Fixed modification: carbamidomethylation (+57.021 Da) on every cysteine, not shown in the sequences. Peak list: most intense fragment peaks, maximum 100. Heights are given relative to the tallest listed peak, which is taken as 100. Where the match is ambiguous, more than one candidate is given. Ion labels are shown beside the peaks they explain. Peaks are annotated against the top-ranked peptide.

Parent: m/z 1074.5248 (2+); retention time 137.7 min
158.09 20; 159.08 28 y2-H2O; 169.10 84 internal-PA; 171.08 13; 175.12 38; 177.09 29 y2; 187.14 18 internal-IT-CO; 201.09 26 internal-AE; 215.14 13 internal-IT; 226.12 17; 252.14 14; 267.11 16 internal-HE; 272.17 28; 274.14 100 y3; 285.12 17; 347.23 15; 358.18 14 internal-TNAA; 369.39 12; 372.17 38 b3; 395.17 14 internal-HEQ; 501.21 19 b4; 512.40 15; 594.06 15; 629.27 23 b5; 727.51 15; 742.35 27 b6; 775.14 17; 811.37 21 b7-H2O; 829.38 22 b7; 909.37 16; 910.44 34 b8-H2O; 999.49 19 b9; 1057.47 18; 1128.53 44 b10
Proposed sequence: AYHEQLSVAEITNAAFEPAS [probable, 90%]
Molecular formula: C95H142N24O33 | Monoisotopic mass: 2147.0171 Da | Observed mass: 2147.035 Da | Stretches of unproven order: A1-H3, V8-A9, I11-E17, A19-S20

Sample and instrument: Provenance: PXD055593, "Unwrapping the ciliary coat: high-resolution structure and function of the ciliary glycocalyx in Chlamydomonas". Sample from Chlamydomonas reinhardtii. Conditions of this sample: strain: M32; genotype: wild type; material: isolated cilia. Protease for the digest: trypsin. Fragment spectra were generated by HCD and measured on Q Exactive HF.